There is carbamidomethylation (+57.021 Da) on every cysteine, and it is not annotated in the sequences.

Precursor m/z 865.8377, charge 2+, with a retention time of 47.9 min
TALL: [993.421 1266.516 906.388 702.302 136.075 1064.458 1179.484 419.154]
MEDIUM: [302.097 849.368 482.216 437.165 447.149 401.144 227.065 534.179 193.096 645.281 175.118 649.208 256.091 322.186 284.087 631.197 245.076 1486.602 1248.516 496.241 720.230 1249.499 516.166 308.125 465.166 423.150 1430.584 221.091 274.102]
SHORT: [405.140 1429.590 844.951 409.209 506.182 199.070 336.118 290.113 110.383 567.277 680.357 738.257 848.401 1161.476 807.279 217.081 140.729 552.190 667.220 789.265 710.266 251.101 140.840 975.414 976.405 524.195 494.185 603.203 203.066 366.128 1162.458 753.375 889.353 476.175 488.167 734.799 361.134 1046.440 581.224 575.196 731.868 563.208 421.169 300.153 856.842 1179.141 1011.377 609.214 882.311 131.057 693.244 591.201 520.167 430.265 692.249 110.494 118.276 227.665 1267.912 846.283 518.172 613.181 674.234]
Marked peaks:
175.118,y1
322.186,y2
482.216,y3
645.281,y4
702.302,y5
849.368,y6
906.388,y7
993.421,y8
1064.458,y9
1179.484,y10
1266.516,y11
1429.590,y12
1486.602,y13
245.076,b2
302.097,b3
552.190,b5
667.220,b6
738.257,b7
882.311,b9
975.414,y8-H2O
1046.440,y9-H2O
1161.476,y10-H2O
1162.458,y10-NH3
1248.516,y11-H2O
1249.499,y11-NH3
734.799,y13-H2O++
227.065,b2-H2O
284.087,b3-H2O
447.149,b4-H2O
534.179,b5-H2O
649.208,b6-H2O
807.279,b8-H2O
217.081,a2
274.102,a3
524.195,a5
193.096,int(GY-CO)
203.066,int(SD)
221.091,int(GY)
251.101,int(YS)
290.113,int(GYS-H2O)
308.125,int(GYS)
336.118,int(DGY)
361.134,int(SDAS)
366.128,int(YSD)
423.150,int(DGYS)
437.165,int(YSDA)
136.075,imm. Y
1430.584,y12 M+1
Candidates:
1. EDGYSDASGFGYCFR - 0.99
Modified residues: only the fixed ones
Elemental formula: C75H99N19O27S
Bonds covered: 13 of 14
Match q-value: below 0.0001
Taxon: Homo sapiens
Precursor neutral mass: 1729.661 Da

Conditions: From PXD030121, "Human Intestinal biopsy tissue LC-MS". Sample species: Homo sapiens. Recorded for this sample: material: colon biopsy tissue; clinical group: severe ulcerative colitis; treatment: none (no infliximab history). enzyme=trypsin. The spectra come from Orbitrap Exploris 480, and fragmentation was by HCD.